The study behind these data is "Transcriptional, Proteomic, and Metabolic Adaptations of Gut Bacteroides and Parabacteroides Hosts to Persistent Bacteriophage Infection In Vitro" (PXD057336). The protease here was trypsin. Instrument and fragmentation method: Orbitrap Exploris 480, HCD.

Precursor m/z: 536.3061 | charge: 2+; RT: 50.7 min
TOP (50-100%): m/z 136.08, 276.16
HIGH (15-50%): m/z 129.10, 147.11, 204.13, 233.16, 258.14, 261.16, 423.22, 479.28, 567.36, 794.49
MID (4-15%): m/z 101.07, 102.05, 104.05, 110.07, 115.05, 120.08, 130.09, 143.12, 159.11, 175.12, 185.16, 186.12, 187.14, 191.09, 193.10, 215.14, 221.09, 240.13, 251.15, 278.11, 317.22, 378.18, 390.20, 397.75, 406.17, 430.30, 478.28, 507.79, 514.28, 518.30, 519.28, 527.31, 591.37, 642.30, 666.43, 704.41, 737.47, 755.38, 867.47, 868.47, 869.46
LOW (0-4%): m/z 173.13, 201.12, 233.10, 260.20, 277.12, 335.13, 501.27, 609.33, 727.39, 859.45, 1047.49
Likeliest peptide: GGYGAVHLLGK
Confidence: 0.90
Chemical formula: C49H78N14O13
Intensity explained: 53%
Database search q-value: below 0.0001
Observed mass: 1070.598 Da
Residues whose order the peaks leave open: none
Fragment matches: y1 (147.11), y2 (204.13), y3 (317.22), y4 (430.30), y5 (567.36), y6 (666.43), y7 (737.47), y8 (794.49), y8²⁺ (397.75), y9²⁺ (479.28), y10²⁺ (507.79), b2 (115.05), b3 (278.11), b4 (335.13), b5 (406.17), b7 (642.30), b8 (755.38), b9 (868.47), y1-H2O (129.10), y1-NH3 (130.09), y2-H2O (186.12), a5 (378.18), a8 (727.39), GY-CO internal (193.10), GY internal (221.09), HL internal (251.15), imm(H) (110.07), imm(Y) (136.08)